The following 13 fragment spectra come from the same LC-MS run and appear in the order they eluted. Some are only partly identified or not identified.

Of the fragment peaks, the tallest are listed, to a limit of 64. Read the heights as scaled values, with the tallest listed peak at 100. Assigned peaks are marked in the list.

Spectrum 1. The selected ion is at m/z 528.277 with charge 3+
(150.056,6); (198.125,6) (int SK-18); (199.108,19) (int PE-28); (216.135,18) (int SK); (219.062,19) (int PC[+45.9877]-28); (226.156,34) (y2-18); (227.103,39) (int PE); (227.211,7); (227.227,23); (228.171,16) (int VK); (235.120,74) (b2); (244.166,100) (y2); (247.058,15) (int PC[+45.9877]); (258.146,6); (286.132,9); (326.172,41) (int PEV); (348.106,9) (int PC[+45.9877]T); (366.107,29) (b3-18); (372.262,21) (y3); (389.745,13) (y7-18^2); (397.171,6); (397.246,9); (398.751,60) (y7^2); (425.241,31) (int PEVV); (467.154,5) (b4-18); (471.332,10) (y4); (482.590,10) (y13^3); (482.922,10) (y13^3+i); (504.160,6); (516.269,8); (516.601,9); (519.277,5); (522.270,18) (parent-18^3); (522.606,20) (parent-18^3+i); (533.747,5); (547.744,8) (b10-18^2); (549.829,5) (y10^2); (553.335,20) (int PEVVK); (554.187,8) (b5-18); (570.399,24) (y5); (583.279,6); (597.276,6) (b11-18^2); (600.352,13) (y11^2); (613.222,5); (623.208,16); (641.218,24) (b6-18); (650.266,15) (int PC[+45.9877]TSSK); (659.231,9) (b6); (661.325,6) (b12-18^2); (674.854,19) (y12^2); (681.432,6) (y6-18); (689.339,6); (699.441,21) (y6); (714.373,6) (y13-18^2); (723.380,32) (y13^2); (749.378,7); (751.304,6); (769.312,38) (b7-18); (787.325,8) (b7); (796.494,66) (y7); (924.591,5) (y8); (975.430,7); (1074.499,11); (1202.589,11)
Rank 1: HPC[+45.9877]TSSKPEVVKPK
Estimated probability: 90%
Taxon: Danio rerio

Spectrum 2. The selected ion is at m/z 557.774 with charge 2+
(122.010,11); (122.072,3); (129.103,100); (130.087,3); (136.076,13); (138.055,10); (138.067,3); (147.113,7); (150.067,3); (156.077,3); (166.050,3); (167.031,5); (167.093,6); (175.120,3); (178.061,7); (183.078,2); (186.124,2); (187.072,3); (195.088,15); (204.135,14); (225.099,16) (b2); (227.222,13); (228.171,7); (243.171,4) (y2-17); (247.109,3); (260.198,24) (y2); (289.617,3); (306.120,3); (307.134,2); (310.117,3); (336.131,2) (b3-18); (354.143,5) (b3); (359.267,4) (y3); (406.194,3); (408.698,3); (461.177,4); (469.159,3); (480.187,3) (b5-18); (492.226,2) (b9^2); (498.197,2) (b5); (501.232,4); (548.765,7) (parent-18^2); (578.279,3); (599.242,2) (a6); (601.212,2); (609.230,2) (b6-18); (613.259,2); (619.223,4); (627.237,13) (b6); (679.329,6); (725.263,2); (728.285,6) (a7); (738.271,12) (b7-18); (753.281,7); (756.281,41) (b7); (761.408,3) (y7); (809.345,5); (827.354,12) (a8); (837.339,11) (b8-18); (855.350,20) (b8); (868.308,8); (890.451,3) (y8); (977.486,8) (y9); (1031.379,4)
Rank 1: HSESGEEVKL
Estimated probability: 99%
Taxon: Danio rerio

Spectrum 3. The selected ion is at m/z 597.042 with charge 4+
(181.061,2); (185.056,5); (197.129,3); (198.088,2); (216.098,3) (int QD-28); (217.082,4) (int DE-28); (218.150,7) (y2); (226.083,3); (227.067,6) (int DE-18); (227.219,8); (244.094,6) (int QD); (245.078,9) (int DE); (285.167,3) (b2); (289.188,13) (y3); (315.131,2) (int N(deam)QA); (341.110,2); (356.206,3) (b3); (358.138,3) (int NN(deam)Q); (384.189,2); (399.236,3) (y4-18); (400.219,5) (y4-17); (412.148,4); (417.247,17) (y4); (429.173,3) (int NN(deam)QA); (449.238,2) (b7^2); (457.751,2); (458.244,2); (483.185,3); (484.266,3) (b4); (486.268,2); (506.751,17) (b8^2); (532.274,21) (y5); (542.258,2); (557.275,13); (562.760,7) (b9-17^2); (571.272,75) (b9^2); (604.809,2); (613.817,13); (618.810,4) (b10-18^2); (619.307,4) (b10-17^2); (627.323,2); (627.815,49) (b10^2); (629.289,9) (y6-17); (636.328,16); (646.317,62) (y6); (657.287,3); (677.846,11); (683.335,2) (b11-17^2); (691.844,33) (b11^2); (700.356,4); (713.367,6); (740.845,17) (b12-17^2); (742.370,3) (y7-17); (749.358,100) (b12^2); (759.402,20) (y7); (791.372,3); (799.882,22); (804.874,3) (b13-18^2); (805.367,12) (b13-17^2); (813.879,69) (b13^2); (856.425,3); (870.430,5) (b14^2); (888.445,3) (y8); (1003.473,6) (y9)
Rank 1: RQAQQERDELQDEINN(deam)QAAK
Estimated probability: 98%
Taxon: Danio rerio

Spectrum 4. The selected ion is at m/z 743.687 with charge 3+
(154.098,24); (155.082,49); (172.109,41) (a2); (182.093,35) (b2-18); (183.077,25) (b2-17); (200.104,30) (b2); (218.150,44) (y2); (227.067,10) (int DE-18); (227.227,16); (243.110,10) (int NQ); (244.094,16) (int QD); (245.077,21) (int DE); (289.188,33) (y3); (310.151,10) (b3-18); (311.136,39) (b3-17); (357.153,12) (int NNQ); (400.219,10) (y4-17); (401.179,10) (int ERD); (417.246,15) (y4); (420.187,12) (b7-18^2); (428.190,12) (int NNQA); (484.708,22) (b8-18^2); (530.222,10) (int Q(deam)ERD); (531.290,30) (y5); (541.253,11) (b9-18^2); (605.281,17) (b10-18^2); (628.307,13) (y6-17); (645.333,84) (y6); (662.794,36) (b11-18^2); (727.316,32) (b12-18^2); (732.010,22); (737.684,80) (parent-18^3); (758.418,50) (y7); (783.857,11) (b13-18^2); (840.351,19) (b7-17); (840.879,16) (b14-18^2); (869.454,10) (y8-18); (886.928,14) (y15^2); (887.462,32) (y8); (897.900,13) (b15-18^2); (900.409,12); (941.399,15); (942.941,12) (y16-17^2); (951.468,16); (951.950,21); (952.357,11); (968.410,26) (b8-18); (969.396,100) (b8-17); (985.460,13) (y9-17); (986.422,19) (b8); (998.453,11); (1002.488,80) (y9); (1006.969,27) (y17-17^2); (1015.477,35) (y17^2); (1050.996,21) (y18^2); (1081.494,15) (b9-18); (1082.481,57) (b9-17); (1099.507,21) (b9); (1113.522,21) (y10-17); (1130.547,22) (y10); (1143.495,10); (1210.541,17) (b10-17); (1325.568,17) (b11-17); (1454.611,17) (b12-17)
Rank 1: QAQQ(deam)ERDELQDEINNQAAK
Estimated probability: 90%
Other possibilities: QAQ(deam)QERDELQDEINNQAAK (5%)
Positional isomers that this scan does not fully resolve.
Taxon: Danio rerio

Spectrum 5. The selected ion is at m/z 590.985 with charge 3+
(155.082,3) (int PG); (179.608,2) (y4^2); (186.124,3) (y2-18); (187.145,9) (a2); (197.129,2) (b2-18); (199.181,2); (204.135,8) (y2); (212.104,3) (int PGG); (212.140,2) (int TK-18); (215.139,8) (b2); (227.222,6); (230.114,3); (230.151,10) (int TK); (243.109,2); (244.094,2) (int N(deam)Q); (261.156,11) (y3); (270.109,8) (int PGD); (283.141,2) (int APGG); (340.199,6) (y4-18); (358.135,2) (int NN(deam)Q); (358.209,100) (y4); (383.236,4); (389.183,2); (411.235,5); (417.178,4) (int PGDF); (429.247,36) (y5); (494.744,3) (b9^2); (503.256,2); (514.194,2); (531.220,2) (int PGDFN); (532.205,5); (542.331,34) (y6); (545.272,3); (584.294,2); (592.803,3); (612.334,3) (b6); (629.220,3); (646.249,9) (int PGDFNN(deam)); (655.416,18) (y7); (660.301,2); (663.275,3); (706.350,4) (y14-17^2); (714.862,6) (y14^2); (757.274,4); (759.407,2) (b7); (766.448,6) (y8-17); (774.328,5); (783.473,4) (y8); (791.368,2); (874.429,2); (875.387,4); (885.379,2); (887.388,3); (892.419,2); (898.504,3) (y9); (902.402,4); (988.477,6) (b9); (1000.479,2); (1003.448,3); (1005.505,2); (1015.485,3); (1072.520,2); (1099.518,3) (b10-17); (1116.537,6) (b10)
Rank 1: ITKPGDFNN(deam)QLLAPGGK
Estimated probability: 65%
Other possibilities: ITKPGDFN(deam)NQLLAPGGK (35%)
Positional isomers that this scan does not fully resolve.
Taxon: Danio rerio

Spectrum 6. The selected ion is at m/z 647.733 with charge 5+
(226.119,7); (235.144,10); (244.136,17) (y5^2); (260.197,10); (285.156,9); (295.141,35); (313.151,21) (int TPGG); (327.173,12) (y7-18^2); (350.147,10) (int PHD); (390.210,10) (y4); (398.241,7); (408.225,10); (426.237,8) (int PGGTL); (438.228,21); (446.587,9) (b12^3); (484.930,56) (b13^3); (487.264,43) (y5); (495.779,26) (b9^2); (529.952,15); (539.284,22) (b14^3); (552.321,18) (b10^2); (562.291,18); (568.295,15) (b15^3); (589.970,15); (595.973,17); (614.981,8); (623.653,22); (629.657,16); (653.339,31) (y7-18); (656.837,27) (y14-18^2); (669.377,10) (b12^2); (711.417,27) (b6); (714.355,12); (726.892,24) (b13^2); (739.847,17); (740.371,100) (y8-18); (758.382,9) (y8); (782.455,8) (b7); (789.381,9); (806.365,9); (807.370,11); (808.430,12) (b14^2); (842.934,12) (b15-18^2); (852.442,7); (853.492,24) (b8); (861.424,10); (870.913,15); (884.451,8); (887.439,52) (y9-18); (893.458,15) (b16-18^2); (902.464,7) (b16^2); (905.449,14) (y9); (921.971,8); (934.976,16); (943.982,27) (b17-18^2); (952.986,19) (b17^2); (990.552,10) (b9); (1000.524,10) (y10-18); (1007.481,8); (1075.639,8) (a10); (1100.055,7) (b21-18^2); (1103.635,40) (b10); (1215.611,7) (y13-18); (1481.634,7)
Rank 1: RVILNDAAHLPHDYSTTPGGTLFST(-h2o)TPGGTR
Estimated probability: 40%
Other possibilities: RVILNDAAHLPHDYSTTPGGTLFSTT(-h2o)PGGTR (40%)
Positional isomers that this scan does not fully resolve.
Taxon: Danio rerio

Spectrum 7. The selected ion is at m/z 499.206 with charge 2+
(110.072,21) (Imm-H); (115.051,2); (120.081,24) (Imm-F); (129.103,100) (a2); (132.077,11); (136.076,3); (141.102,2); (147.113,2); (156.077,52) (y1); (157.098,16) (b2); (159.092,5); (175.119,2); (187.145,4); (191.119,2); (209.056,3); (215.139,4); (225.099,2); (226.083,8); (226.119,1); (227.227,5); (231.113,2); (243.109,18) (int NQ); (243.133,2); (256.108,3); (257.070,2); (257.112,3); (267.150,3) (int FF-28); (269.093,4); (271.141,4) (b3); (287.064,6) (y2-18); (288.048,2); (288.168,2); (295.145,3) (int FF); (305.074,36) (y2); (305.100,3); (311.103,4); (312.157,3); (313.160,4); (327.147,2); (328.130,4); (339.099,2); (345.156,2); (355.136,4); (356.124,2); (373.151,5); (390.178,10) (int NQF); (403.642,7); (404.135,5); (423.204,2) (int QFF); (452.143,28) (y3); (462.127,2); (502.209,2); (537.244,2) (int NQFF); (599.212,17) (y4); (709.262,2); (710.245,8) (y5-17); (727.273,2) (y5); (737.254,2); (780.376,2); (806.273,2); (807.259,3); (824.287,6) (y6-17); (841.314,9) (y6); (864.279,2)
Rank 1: GVNQFFC[+45.9877]H
Estimated probability: 90%

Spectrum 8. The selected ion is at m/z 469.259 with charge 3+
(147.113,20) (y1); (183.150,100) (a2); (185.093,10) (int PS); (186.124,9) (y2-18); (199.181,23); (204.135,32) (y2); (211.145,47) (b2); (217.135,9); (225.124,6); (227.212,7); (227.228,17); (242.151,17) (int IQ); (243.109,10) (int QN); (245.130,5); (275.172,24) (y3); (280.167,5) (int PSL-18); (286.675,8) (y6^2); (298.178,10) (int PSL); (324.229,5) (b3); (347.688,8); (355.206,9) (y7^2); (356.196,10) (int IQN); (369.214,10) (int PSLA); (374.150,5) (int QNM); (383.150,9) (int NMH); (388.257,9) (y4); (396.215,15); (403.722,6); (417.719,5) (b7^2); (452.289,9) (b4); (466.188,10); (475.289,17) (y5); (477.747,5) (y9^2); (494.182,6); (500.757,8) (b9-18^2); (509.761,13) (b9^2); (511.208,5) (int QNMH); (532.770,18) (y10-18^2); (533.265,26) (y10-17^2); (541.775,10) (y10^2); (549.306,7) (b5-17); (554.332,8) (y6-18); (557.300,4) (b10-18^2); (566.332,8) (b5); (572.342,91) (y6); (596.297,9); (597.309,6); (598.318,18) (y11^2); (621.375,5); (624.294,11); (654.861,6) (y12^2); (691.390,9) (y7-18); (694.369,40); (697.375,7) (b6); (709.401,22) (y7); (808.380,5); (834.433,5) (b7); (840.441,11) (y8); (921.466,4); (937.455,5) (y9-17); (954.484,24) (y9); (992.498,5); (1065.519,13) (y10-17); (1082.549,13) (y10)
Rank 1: PLIQNMHPSLAGK
Estimated probability: 99%

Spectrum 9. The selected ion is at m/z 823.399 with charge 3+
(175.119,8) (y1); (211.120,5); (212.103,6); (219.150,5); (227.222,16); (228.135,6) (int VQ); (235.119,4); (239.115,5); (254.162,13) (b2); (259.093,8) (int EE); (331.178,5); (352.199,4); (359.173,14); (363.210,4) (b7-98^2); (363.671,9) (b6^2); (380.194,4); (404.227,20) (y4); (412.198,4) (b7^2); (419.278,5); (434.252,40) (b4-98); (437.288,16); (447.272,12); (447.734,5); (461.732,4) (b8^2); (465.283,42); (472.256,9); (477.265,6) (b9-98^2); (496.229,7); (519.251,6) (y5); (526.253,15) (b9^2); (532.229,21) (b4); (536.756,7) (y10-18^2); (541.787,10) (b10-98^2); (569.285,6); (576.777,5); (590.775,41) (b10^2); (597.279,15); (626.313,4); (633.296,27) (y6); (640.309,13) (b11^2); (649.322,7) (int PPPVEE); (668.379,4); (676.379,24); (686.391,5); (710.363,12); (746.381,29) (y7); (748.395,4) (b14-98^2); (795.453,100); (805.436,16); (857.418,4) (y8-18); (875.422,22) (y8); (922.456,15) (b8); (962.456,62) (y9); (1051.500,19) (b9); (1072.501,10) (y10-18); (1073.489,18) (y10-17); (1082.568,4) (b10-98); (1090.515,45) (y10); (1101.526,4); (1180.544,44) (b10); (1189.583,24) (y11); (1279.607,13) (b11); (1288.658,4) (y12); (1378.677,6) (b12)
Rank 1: RPPT(ph)PPPVEEVVQSEINDSAAR
Estimated probability: 98%
Taxon: Danio rerio

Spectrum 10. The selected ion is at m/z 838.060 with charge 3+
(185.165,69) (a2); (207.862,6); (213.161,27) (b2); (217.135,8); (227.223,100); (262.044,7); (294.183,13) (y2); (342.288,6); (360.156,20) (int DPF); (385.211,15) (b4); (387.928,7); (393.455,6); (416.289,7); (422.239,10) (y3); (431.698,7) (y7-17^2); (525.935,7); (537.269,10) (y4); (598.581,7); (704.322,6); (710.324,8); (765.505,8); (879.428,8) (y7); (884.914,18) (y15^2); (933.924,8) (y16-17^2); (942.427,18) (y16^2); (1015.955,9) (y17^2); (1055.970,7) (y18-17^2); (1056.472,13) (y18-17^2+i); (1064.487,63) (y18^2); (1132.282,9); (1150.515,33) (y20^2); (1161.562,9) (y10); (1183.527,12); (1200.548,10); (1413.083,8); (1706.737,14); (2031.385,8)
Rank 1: IVGDPFDLNTEQGPQVNEDQFK, carrying a sodium ion in place of a proton (+21.982 Da) at an undetermined site
Estimated probability: 40%

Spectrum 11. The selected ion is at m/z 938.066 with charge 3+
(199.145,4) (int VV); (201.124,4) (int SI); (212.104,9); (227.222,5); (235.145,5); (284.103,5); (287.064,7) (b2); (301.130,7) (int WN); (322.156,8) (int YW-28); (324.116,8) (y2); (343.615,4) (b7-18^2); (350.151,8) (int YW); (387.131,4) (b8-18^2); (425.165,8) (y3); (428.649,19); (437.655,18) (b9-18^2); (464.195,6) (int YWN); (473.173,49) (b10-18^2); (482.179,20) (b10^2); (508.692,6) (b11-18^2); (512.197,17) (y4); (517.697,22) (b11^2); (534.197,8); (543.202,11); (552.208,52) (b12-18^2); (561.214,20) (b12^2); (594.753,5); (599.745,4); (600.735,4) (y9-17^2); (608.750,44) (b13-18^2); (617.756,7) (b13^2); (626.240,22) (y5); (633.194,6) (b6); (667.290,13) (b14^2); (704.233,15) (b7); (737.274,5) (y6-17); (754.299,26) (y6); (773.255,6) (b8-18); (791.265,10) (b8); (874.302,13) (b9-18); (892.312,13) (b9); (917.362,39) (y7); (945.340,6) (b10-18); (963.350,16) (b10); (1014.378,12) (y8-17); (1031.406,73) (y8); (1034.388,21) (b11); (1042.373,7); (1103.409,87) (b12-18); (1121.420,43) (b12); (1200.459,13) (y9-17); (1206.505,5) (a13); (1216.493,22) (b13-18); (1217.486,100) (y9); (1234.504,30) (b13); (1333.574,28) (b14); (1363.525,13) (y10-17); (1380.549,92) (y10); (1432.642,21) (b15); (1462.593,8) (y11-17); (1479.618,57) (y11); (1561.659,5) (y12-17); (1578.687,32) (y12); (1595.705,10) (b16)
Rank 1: HC[+45.9877]GMGTASTAASIVVYWNYQNSTC[+45.9877]R
Estimated probability: 90%
Taxon: Achromobacter lyticus

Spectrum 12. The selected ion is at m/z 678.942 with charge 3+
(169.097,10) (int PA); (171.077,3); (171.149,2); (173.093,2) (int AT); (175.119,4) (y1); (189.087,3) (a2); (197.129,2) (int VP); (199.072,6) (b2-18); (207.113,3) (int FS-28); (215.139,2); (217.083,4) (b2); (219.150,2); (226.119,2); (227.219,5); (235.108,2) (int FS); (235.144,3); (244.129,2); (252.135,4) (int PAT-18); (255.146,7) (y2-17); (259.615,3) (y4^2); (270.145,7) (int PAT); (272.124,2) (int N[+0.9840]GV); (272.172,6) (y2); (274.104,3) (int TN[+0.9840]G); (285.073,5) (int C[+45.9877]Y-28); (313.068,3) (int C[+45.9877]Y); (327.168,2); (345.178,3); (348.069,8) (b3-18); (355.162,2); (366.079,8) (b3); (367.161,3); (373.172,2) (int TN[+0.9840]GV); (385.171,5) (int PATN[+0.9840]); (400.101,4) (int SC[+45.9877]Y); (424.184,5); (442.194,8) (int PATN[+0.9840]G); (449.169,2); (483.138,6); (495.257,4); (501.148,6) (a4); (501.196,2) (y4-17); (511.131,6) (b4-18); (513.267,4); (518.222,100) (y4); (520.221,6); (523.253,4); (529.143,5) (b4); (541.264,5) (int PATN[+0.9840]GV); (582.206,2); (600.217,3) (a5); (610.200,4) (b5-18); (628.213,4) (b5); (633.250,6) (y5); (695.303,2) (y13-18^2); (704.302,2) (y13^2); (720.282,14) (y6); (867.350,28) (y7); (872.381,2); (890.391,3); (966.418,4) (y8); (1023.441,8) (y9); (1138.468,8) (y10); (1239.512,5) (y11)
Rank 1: ESC[+45.9877]YVPATN[+0.9840]GVFSDPC[+45.9877]PR
Estimated probability: 90%

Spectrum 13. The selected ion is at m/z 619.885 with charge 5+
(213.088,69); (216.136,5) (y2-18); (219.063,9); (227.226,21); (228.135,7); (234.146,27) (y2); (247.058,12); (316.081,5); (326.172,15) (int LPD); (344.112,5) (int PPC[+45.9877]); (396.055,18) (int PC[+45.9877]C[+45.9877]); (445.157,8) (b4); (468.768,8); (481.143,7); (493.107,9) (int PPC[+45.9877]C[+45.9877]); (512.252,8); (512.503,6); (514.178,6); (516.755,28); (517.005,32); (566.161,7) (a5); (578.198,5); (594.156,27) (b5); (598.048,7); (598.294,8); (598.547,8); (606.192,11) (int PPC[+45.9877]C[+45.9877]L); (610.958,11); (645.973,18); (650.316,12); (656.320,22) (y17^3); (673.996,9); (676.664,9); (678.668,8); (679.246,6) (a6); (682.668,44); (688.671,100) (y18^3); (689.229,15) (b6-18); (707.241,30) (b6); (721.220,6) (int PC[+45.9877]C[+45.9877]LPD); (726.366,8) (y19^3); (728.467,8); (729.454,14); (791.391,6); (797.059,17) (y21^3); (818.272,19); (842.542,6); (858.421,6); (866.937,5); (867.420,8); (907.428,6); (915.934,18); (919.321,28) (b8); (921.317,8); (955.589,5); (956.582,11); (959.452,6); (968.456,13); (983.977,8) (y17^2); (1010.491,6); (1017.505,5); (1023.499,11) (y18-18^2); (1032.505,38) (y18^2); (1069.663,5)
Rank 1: TPPC(mmts)C(mmts)LPDIPGVTRPSLQIIEQEEDSK with a calcium ion in place of two protons (+37.947 Da) (unlocalised)
Estimated probability: 40%

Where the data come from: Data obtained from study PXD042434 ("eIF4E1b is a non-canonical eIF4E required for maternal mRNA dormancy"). Organism(s): Danio rerio. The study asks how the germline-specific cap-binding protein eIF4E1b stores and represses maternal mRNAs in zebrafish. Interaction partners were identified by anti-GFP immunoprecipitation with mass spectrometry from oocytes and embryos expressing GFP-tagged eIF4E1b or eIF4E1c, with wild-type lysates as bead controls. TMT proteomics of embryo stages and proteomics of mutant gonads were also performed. Anti-GFP agarose immunoprecipitation from oocyte or embryo lysates, on-bead tryptic digestion; nanoLC (PepMap C18, 120 min gradient) on Orbitrap Exploris 480 or Orbitrap Eclipse with FAIMS, data-dependent acquisition. Proteolytic enzyme: trypsin. Frag. method: HCD.